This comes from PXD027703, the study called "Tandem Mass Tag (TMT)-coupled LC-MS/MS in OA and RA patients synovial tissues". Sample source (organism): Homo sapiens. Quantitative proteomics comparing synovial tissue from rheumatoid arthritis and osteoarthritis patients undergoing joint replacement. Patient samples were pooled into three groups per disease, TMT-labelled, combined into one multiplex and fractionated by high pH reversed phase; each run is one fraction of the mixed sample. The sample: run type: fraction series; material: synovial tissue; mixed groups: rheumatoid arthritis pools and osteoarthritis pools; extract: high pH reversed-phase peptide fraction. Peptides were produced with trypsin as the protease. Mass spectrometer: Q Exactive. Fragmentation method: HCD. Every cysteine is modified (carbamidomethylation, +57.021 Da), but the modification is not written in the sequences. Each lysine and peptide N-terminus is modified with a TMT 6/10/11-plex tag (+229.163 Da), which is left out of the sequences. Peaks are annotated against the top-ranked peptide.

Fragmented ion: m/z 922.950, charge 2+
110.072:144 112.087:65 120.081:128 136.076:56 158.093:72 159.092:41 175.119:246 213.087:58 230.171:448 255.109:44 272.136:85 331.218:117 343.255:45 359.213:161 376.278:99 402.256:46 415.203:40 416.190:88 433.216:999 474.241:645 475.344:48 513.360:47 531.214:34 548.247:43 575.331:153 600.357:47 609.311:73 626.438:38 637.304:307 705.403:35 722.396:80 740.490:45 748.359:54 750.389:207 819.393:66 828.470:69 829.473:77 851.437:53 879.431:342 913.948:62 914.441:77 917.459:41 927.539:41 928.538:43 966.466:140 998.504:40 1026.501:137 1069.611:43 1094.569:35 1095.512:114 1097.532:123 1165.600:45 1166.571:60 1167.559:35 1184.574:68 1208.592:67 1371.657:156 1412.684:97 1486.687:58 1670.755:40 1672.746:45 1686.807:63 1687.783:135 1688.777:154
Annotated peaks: 112.087 immonium R-NH3, 120.081 immonium F, 136.076 immonium Y, 158.093 y1-NH3+, 175.119 y1+, 230.171 tag ion, 272.136 y2-NH3+, 331.218 a1+, 359.213 b1+, 415.203 y4-H2O+, 416.190 y4-NH3+, 433.216 y4+, 474.241 b2+, 531.214 y5-NH3+, 548.247 y5+, 609.311 a3+, 637.304 b3+, 722.396 a4+, 748.359 y7+, 750.389 b4+, 819.393 y8+, 851.437 a5+, 879.431 b5+, 913.948 p-H2O++, 914.441 p-NH3++, 966.466 y9+, 998.504 a6+, 1026.501 b6+, 1095.512 y10+, 1097.532 b7+, 1184.574 b8+, 1208.592 y11+, 1371.657 y12+, 1412.684 b10+, 1486.687 y13+
Shortlist:
- EDYIEFASLDGSNR [very high, 99%]
Modifications: only the fixed ones
Molecular formula: C77[13C]4H122N19[15N]O29
Calculated monoisotopic mass: 1843.8791 Da
Intensity explained: 75%
From protein: Prolow-density lipoprotein receptor-related protein 1 (LRP1, Q07954)
Taxon: Homo sapiens
Order not fixed by the main ion series: G11-N13